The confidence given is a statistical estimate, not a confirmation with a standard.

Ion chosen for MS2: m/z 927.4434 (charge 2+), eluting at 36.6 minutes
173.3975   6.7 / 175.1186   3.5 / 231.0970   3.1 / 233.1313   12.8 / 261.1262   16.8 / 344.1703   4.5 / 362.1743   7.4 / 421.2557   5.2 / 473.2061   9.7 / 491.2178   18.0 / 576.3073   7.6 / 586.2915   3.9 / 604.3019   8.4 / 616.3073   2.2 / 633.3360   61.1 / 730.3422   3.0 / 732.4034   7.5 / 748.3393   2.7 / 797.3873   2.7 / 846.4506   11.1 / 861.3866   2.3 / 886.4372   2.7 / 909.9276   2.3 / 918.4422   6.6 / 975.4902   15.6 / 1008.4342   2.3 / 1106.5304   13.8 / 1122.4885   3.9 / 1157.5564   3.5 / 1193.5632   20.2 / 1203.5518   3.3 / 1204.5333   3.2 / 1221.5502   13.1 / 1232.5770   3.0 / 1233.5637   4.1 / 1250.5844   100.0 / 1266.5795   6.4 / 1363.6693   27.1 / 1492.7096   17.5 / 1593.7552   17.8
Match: M(+15.99)LTEIGSMENVPDFVR [99%]
Theoretical neutral mass: 1852.8699 Da | Precursor mass error: +1.3 ppm | Matched intensity: 94% | Backbone bonds with an ion: 12 of 15 | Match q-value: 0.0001 | Protein: Citrate synthase (aarA, A0A0D8FWD8) | Location: 273-288 | Organism: Ferrimicrobium acidiphilum | Residues whose order the peaks leave open: M1-L2, P12-D13, F14-V15
Matched peaks: 175.1186 y1, 231.0970 internal-TE, 233.1313 a2, 261.1262 b2, 362.1743 b3, 421.2557 y3, 473.2061 b4-H2O, 491.2178 b4, 576.3073 a5, 586.2915 b5-H2O, 604.3019 b5, 616.3073 y5-NH3, 633.3360 y5, 730.3422 b7-H2O, 732.4034 y6, 797.3873 y14^2, 846.4506 y7, 861.3866 b8-H2O, 918.4422 parent-H2O^2, 975.4902 y8, 1008.4342 b9, 1106.5304 y9, 1122.4885 b10, 1157.5564 b11-CH4SO, 1193.5632 y10, 1204.5333 b11-NH3, 1221.5502 b11, 1232.5770 y11-H2O, 1233.5637 y11-NH3, 1250.5844 y11, 1363.6693 y12, 1492.7096 y13, 1593.7552 y14

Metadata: Sample source (organism): Ferrimicrobium acidiphilum DSM 19497. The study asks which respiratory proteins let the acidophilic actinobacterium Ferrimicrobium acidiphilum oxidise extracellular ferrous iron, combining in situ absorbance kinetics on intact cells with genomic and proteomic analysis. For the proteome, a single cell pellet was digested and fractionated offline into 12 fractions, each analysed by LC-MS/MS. Sample details: run type: fraction series; strain: DSM 19497; material: cells; fraction: basic reverse phase fraction 11. Protease used: trypsin. Tandem mass spectra were obtained on Orbitrap Fusion by means of HCD fragmentation.